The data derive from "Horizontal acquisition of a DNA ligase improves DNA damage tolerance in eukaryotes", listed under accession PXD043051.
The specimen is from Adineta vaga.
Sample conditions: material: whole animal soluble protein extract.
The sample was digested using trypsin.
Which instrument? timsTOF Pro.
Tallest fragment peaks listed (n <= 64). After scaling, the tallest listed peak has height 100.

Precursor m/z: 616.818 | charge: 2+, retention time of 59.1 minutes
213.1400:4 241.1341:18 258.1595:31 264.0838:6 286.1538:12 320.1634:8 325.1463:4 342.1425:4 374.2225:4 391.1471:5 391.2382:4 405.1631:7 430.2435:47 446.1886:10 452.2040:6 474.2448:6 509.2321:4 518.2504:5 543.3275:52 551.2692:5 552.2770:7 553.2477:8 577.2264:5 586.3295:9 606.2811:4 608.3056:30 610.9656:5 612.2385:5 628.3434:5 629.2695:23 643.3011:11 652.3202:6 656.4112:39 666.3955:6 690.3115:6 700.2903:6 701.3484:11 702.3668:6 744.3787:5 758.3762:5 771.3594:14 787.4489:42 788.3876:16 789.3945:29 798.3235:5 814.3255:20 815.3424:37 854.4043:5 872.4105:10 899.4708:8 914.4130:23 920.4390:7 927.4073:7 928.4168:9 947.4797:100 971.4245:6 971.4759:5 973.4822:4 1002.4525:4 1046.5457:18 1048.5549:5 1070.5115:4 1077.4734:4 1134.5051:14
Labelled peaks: 947.4797 = y8, 543.3275 = y5, 430.2435 = y4, 787.4489 = y7, 656.4112 = y6, 258.1595 = a2, 608.3056 = prec-NH3++, 1046.5457 = y9, 286.1538 = b2, 446.1886 = b3, 405.1631 = int. C(+57.02)MI, 690.3115 = b5, 474.2448 = y8++, 391.1471 = int. VC(+57.02)M, 577.2264 = b4, 518.2504 = int. C(+57.02)MII
Ranked matches: {"WVC(+57.02)MIIGPTR": "99%"}
Mods: carbamidomethylation on C3 | Molecular formula: C55H89N15O13S2 | Bond coverage: 6 of 9 | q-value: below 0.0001 | Precursor neutral mass: 1231.621 Da